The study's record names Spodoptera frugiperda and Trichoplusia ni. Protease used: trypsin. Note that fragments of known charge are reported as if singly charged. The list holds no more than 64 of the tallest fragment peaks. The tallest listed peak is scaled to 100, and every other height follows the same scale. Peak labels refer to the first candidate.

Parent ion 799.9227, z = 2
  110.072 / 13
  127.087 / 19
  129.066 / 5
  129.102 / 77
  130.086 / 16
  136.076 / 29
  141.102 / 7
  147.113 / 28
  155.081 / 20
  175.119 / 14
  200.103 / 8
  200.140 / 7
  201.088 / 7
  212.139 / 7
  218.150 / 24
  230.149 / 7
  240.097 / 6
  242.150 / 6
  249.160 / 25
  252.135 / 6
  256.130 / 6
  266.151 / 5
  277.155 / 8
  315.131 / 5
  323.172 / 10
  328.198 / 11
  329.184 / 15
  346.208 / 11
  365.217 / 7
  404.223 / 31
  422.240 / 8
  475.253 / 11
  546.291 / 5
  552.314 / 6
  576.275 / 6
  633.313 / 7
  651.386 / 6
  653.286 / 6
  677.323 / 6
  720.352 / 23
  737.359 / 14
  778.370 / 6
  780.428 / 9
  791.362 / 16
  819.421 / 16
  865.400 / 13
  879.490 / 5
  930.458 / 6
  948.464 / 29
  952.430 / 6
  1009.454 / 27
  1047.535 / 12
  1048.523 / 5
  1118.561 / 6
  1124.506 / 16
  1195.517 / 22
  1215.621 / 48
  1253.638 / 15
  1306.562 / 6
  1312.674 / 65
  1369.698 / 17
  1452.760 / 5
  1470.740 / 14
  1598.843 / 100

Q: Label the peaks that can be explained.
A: 147.113 (y1+); 218.150 (y2+); 346.208 (y3+); 475.253 (y4+); 546.291 (y5+); 633.313 (y6+); 720.352 (y7+); 819.421 (y8+); 948.464 (y9+); 1047.535 (y10+); 1118.561 (y11+); 1215.621 (y12+); 1312.674 (y13+); 1369.698 (y14+); 1470.740 (y15+); 230.149 (b2+); 552.314 (b6+); 651.386 (b7+); 780.428 (b8+); 879.490 (b9+); 1253.638 (b13+); 129.102 (y1-H2O+); 130.086 (y1-NH3+); 200.140 (y2-H2O+); 328.198 (y3-H2O+); 329.184 (y3-NH3+); 930.458 (y9-H2O+); 212.139 (b2-H2O+); 1598.843 (prec+); 127.087 (GP-CO internal); 155.081 (GP internal); 200.103 (QA internal); 201.088 (AE internal); 252.135 (GPP internal); 256.130 (TGP internal); 266.151 (PPA internal); 323.172 (GPPA internal); 365.217 (PPAV internal)

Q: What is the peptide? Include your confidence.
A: KTGPPAVEVSSAEQAK
Estimated probability: 0.99

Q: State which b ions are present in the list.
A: b2, b6, b7, b8, b9 and b13.

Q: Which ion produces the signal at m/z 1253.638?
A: m/z 1253.638 represents b13+, namely the first 13 residues (KTGPPAVEVSSAE), charge 1+.

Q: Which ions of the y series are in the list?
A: y1, y2, y3, y4, y5, y6, y7, y8, y9, y10, y11, y12, y13, y14 and y15.

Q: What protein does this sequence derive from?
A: Protein disulfide-isomerase (SFRICE_018487, A0A2H1VU96, Spodoptera frugiperda), residues 129 to 144 (not unique: other genes encoding it, 1).